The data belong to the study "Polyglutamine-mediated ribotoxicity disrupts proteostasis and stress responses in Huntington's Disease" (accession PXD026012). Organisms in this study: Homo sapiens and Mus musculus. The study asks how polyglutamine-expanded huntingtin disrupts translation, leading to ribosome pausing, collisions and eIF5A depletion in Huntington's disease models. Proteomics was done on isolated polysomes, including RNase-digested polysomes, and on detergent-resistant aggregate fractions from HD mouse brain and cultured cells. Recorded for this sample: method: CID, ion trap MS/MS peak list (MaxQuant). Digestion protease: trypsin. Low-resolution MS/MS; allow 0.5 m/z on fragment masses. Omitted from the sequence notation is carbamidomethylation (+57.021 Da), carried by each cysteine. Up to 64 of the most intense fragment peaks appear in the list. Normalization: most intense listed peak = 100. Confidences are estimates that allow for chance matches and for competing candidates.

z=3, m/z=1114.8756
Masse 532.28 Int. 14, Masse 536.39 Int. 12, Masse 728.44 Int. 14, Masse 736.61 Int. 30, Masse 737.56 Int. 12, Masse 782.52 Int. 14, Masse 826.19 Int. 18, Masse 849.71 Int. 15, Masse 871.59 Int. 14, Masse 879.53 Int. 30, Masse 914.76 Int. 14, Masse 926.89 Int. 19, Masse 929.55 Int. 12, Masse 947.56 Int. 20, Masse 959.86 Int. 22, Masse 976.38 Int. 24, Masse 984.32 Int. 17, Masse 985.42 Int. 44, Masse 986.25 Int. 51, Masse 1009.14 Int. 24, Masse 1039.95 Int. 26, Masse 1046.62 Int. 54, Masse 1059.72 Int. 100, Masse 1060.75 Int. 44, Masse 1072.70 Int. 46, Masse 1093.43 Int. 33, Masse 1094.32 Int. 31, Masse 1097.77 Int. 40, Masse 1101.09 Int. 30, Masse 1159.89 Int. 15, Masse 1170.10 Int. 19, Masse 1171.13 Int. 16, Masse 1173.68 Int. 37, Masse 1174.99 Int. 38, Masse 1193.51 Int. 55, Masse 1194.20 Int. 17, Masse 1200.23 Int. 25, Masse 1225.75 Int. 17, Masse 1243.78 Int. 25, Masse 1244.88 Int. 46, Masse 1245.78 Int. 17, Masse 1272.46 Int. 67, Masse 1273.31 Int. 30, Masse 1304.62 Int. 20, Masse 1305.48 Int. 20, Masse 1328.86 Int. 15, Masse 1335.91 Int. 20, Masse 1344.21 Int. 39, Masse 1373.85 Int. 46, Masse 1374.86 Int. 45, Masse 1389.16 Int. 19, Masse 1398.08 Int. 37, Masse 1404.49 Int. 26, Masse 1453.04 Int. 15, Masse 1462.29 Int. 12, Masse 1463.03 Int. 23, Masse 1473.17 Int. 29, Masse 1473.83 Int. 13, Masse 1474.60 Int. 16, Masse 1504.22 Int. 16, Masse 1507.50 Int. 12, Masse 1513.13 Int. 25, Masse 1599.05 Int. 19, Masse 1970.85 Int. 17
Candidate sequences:
  [Carbamyl]-YLTESYGTGQDIDDRIVEANPLLEAFGNAK (0.55)
  other (0.45)
Measured neutral mass: 3341.605 Da
Peak assignments: 536.39 is y5; 736.61 is y7; 849.71 is y8; 1059.72 is y10; 1173.68 is y11; 1244.88 is y12; 1373.85 is y13; 1473.17 is y14; 871.59 is y16++; 1193.51 is y22++; 1243.78 is y23++; 1272.46 is y24++; 1046.62 is y29+++; 879.53 is b15++; 985.42 is b17++; 1304.62 is b23++; 1404.49 is b25++; 1599.05 is b29++; 1453.04 is y27-H2O++; 532.28 is b4-H2O; 782.52 is b6-H2O; 737.56 is y7 isotope; 1060.75 is y10 isotope; 1245.78 is y12 isotope; 1374.86 is y13 isotope